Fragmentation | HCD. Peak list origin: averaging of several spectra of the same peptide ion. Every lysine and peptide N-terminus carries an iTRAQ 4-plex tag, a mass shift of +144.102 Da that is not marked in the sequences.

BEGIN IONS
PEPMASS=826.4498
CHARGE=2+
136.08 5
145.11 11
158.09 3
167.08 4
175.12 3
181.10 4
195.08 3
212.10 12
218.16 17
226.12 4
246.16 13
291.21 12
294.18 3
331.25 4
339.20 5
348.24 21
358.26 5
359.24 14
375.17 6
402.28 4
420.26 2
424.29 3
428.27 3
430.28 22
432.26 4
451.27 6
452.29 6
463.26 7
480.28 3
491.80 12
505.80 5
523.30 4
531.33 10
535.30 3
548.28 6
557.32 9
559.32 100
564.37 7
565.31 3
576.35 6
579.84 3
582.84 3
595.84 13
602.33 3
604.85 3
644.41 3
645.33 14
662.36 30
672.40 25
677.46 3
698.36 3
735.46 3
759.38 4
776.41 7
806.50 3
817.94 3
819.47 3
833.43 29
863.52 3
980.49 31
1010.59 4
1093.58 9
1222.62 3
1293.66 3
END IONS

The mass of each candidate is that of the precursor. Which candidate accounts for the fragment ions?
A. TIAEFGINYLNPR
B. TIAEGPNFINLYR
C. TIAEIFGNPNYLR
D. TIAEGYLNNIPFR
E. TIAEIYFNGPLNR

Which one? C, TIAEIFGNPNYLR. Matched fragment ions of the b and y series: 10 for A, 10 for B, 16 for C, 8 for D and 10 for E.

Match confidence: secure, 99%
Fragment matches:
559.32  b4
980.49  y8
662.36  y5
833.43  y7
672.40  b5
430.28  b3
218.16  a1
359.24  b2
645.33  y5-NH3
246.16  b1
212.10  int NP
145.11  tag ion
531.33  a4
1093.58  y9
776.41  y6
548.28  y4-NH3
375.17  int PNY
451.27  y3
136.08  imm Y
402.28  a3
759.38  y6-NH3
331.25  a2
819.47  b6
1293.66  y11
1222.62  y10
158.09  y1-NH3
817.94  precursor-NH3++
644.41  a5
175.12  y1
565.31  y4